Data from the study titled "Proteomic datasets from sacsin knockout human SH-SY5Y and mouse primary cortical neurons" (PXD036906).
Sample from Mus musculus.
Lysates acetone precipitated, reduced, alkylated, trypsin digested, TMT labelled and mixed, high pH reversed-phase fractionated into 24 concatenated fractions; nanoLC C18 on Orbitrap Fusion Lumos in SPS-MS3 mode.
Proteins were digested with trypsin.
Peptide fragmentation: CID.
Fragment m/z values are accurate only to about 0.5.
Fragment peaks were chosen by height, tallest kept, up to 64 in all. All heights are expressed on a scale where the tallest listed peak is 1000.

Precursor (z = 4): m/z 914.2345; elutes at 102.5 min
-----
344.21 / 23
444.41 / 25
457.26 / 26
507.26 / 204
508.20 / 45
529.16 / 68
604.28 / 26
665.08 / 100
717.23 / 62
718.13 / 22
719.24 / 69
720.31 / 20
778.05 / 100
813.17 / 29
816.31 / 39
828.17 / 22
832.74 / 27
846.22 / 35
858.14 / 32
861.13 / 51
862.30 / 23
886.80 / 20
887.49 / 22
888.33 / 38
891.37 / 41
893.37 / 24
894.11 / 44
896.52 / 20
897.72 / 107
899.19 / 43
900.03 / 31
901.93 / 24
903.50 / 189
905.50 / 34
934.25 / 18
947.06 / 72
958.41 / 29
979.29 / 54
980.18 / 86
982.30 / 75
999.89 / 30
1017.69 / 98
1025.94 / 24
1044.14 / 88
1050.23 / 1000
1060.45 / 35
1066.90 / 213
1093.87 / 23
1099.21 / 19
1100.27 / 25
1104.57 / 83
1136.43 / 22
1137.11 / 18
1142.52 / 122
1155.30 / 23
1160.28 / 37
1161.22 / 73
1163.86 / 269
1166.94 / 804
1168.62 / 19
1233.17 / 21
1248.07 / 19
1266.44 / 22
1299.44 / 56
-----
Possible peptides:
1. (tmt)-NIFLVAATLRPETMFGQTNC(cam)WVRPDMK(tmt)	almost certain
Precursor error: +0.1 ppm
Share of listed intensity explained: 53%
Bonds covered: 11 of 26
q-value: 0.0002
Protein: Leucine--tRNA ligase, cytoplasmic (Lars1, Q8BMJ2)
Observed mass: 3652.909 Da
What each peak is:
1050.23	y15 2+ or b25 3+
1163.86	y17 2+
1066.90	y25 3+
507.26	y2
1142.52	y7-H2O
778.05	b12 2+
665.08	b10 2+
1017.69	y24 3+
1044.14	b25-H2O 3+ or b25-NH3 3+
980.18	y23 3+
1104.57	y26 3+
719.24	y4
717.23	b4
508.20	y2 isotope
816.31	b5
999.89	y14 2+
457.26	b2
344.21	b1
887.49	b6
718.13	b4 isotope
720.31	y4 isotope